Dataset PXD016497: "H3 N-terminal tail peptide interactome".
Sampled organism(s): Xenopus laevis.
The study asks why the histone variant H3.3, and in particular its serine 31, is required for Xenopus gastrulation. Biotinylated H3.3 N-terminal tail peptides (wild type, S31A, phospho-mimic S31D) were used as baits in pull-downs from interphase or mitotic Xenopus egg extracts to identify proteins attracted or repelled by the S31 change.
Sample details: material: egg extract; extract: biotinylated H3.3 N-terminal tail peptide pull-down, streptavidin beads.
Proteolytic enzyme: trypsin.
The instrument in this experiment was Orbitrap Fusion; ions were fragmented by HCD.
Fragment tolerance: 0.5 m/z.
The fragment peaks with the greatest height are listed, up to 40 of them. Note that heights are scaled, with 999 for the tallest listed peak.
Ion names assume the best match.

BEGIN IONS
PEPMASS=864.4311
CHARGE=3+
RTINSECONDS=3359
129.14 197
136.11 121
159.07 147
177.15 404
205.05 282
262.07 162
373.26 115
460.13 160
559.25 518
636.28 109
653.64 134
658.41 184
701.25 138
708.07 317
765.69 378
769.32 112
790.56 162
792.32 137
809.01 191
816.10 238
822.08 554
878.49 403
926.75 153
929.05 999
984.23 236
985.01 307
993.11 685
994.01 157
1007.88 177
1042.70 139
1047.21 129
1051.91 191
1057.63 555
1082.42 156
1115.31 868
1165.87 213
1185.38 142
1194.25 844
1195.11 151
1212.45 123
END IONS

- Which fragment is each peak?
  y16++: 929.05
y19++: 1115.31
y21++: 1194.25
y17++: 993.11
y18++: 1057.63
y14++: 822.08
y4: 559.25
a2: 177.15
y15++: 878.49
y13++: 765.69
y12++: 708.07
b2: 205.05
y17-H2O++: 984.23
y20++: 1165.87
y1-H2O: 129.14
y11++: 658.41
b19-H2O++: 1007.88
b3: 262.07
b5-H2O: 460.13

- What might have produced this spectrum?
  #1 GFGTDEQTIIDVVANRSNDQRQK (confident)

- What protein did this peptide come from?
  Annexin (anxa7.L, Q6DCF9), residues 232 to 254.

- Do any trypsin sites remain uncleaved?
  2 found, after R16 and R21.